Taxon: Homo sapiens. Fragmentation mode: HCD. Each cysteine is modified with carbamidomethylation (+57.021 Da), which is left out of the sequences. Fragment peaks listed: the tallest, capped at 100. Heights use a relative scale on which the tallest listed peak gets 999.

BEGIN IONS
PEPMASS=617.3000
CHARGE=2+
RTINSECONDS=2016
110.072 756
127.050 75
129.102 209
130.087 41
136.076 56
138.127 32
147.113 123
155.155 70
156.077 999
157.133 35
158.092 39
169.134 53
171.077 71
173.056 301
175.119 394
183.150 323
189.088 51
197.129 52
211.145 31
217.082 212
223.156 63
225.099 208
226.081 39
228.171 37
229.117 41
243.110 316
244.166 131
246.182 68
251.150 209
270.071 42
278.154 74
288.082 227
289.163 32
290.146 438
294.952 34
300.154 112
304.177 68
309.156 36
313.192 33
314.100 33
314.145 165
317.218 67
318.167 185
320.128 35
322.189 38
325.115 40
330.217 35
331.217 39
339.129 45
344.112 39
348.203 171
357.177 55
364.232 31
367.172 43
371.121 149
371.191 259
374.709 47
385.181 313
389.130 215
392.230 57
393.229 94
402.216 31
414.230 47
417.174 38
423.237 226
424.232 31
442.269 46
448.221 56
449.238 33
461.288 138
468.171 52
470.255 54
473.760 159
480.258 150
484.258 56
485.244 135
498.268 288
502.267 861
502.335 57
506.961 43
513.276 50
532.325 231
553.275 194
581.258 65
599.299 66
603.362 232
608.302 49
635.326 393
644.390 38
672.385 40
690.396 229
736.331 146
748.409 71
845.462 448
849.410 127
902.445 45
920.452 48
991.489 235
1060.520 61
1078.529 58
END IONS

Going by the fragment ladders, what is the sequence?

With a charge of 2+, the precursor at m/z 617.3000 amounts to 1232.585 Da as a neutral molecule.

The y series goes from the C-terminus, and its starting value is water plus a proton (19.018):
y1 156.077: +137.059 = H
y2 243.110: +87.033 = S
y3 314.145: +71.035 = A
y4 385.181: +71.036 = A
y5 498.268: +113.087 = L/I
y6 635.326: +137.058 = H
y7 748.409: +113.083 = L/I
y8 845.462: +97.053 = P
MH+ minus the last y ion: 388.13 = a gap, not read here

Starting from a proton (1.007), the b series reads from the N-terminus:
b2 173.056: +172.049 = a mass that would fit D + G
b3 288.082: +115.026 = D
b4 389.130: +101.048 = T
b? 736.331: +347.201 = a gap, not read here
b? 849.410: +113.079 = L/I
b? 920.452: +71.042 = A
b? 991.489: +71.037 = A
b? 1078.529: +87.040 = S
Delta mass, final b ion to full peptide (MH+ minus water): 137.05 = H

What the steps support is (172.049 Da)DTPLHLAASH; they leave the rest open. Read L as L or I.

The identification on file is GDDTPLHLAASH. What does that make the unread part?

The gap of 172.049 is GD, calculated 172.048.
Whole peptide: calculated 1232.579 Da, measured 1232.585.

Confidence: 90%
Peak annotations:
156.077,y1
243.110,y2
314.145,y3
385.181,y4
498.268,y5
635.326,y6
318.167,y6++
748.409,y7
374.709,y7++
845.462,y8
423.237,y8++
473.760,y9++
173.056,b2
288.082,b3
389.130,b4
736.331,b7
849.410,b8
920.452,b9
991.489,b10
1078.529,b11
225.099,y2-H2O
367.172,y4-H2O
480.258,y5-H2O
414.230,y8-H2O++
270.071,b3-H2O
371.121,b4-H2O
468.171,b5-H2O
581.258,b6-H2O
902.445,b9-H2O
1060.520,b11-H2O
183.150,internal PL-CO
189.088,internal DT-CO
211.145,internal PL
217.082,internal DT
223.156,internal LH-CO
251.150,internal LH
322.189,internal HLA
348.203,internal PLH
364.232,internal LHL
461.288,internal PLHL
532.325,internal PLHLA
603.362,internal PLHLAA
110.072,H immonium